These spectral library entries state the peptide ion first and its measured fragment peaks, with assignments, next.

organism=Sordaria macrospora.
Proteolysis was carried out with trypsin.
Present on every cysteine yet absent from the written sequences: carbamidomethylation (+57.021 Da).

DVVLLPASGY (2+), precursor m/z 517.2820
  72.080|19 (imm V)
  85.102|2
  117.066|1 (int SG-CO)
  120.081|4
  126.443|1
  136.075|35 (imm Y)
  141.102|10 (int PA-CO)
  142.086|2
  145.061|6 (int SG)
  165.054|18
  169.097|24 (int PA)
  171.186|19
  175.119|1
  182.081|76 (y1)
  183.149|2 (int LP-CO)
  185.165|5 (int VL-CO)
  187.108|72 (a2)
  193.097|15
  198.089|1
  199.145|2 (int VV)
  199.180|1 (int LL-CO)
  211.145|2 (int LP)
  213.159|13 (int VL)
  215.103|65 (b2)
  227.175|3 (int LL)
  238.118|6 (int PAS-H2O)
  239.102|38 (y2)
  256.129|18 (int PAS)
  269.150|7
  282.181|4 (int LPA)
  295.141|5
  301.788|3
  308.123|2 (y3-H2O)
  312.229|2 (int VVL)
  313.150|10 (int PASG)
  314.171|100 (b3)
  326.135|20 (y3)
  326.243|2 (int VLL)
  328.187|6
  336.120|1
  340.222|1
  342.203|4
  351.203|1
  371.155|2
  379.163|2 (y4-H2O)
  381.248|1
  382.235|2
  383.187|1
  395.265|2 (int LLPA)
  397.172|5 (y4)
  399.260|4 (a4)
  407.161|1
  413.275|1
  427.255|40 (b4)
  441.271|9
  448.220|1
  458.206|3
  476.213|14 (y5-H2O)
  494.224|77 (y5)
  512.345|2 (a5)
  540.340|7 (b5)
  607.306|10 (y6)
  637.369|1
  807.387|2
Confidence in the match: 99%

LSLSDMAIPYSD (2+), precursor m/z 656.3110
  95.999|3
  115.086|5
  120.081|15
  126.459|4
  126.478|3
  126.492|4
  126.502|3
  129.102|4
  130.065|5
  132.207|3
  134.045|10 (y1)
  136.076|24 (imm Y)
  159.092|5
  173.129|6 (a2)
  175.119|5
  175.285|3
  183.114|3 (b2-H2O)
  199.181|21
  201.124|12 (b2)
  203.067|7 (y2-H2O)
  206.946|3
  221.076|37 (y2)
  227.175|21
  232.140|4
  233.128|97
  251.102|17
  260.139|7
  261.123|77
  301.787|6
  316.169|6 (int MAI)
  318.111|7 (int DMA)
  328.224|4
  348.155|35 (int PYS)
  366.128|5 (y3-H2O)
  367.231|3
  384.139|8 (y3)
  385.173|10
  405.145|9 (int SDMA)
  463.179|24 (y4-H2O)
  481.192|100 (y4)
  500.215|5
  516.210|19
  518.227|16
  569.240|4
  571.226|4
  587.250|48
  605.259|12
  631.314|4
  673.327|6
  700.331|23 (b7-H2O)
  711.365|5
  718.338|14 (b7)
  733.391|6
  797.395|9
  798.397|17
  824.420|5
  849.488|10
  984.461|6
  1021.512|10
  1085.521|15
Confidence in the match: 99%